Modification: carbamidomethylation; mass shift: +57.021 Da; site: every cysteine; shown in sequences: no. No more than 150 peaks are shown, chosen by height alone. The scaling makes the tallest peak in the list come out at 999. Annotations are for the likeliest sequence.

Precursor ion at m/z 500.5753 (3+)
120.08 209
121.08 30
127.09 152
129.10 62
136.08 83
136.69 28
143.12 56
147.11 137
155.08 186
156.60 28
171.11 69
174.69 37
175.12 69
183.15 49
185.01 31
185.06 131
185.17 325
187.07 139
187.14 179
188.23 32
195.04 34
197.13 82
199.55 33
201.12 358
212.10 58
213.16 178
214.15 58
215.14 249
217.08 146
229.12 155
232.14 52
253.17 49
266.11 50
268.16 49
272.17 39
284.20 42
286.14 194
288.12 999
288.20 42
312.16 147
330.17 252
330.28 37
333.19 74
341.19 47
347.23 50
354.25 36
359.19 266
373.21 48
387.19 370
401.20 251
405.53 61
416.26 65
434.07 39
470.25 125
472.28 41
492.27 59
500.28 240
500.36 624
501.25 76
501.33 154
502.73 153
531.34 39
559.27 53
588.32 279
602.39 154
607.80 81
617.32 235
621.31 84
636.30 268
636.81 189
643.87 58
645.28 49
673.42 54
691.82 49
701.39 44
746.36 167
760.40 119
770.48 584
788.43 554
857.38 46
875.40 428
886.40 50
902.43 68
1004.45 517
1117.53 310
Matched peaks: 175.12 y1 +R | 232.14 y2 +G | 333.19 y3 +T | 470.25 y4 +H | 617.32 y5 +F | 746.36 y6 +Q[Deamidated] | 875.40 y7 +E | 1004.45 y8 +E | 502.73 y8++ | 1117.53 y9 +L | 559.27 y9++ | 607.80 y10++ +P | 405.53 y10+++ | 636.30 y11++ +G | 229.12 b2 +VE | 286.14 b3 +G | 691.82 y12-H2O++ | 201.12 a2 | 268.16 GPL internal | 120.08 immonium F | 121.08 immonium F iso1
Peptide call: VEGPLEEQ[Deamidated]FHTGR (99%)
Formula: C65H98N18O23
Monoisotopic mass: 1498.7052 Da
Error: -0.8 ppm
Intensity explained: 29%
Cleavages seen: 11 of 12
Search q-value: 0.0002
Precursor neutral mass: 1498.704 Da
Order not fixed by the main ion series: V1-E2

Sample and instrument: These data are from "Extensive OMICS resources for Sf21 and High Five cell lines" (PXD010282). Organisms in this study: Spodoptera frugiperda and Trichoplusia ni. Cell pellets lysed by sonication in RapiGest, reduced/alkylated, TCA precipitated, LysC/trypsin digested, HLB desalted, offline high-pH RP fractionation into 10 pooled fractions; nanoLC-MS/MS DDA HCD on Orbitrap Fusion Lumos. The sample: strain: High Five; material: cells; extract: tryptic peptides, high pH reversed-phase prefractionated; method: MaxQuant Andromeda peak list, HCD FTMS. Proteins were proteolysed with trypsin. Charge deconvolution was applied to those fragments whose charge was readable.